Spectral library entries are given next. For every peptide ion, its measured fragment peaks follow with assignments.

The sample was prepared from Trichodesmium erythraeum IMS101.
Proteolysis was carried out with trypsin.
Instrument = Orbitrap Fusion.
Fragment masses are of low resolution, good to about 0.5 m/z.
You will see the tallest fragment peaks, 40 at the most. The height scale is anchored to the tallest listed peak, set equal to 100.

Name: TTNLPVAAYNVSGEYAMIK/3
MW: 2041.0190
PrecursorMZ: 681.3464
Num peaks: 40
129.22 30
130.22 25
136.10 86 imm Y
147.13 28 y1+
157.13 29
158.05 25
169.15 26
175.14 28 a2+
185.15 36 b2-H2O+
187.15 30
199.19 27
203.13 25 b2+
226.07 29
260.18 26 y2+
268.17 36
299.13 27 b3-H2O+
317.08 41 b3+
339.22 31
462.23 34 y4+
490.20 28 y9-H2O++
508.23 35
559.27 30
626.35 36 b6+
640.18 41
708.37 27
726.39 25
768.39 42 b8+
769.31 30
781.34 24
802.45 32
803.41 24
811.36 43 y7+
812.38 39
834.40 25
898.40 100 y8+
899.39 73 y8+ isotope
900.40 28
1079.53 25
1111.49 31 y10+
1286.56 47
Confidence: 0.99